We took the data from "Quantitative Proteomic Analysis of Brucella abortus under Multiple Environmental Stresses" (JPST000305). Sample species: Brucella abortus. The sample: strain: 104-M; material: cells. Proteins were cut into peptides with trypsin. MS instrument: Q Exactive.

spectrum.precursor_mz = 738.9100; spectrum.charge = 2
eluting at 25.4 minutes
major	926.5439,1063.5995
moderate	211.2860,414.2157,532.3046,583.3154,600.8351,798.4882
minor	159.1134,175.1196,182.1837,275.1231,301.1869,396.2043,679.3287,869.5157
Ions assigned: {"175.1196": "y(1) +R", "798.4882": "y(7)", "869.5157": "y(8) +A", "926.5439": "y(9) +G", "1063.5995": "y(10) +H", "532.3046": "y(10)^2", "600.8351": "y(11)^2 +H", "414.2157": "b(3) +LYH", "679.3287": "b(6) +HGA", "396.2043": "b(3)-H2O", "275.1231": "HH internal"}
Sequence: LYHHGAPVVLSQR - high, 99%
Modified residues: none; Elemental formula: C67H105N21O17; Calculated mass: 1475.7997 Da; Precursor error: +3.9 ppm; Backbone bonds with an ion: 6 of 12; Protein match: Uncharacterized protein (BruAb1_1798, Q57B70); Taxon: Brucella abortus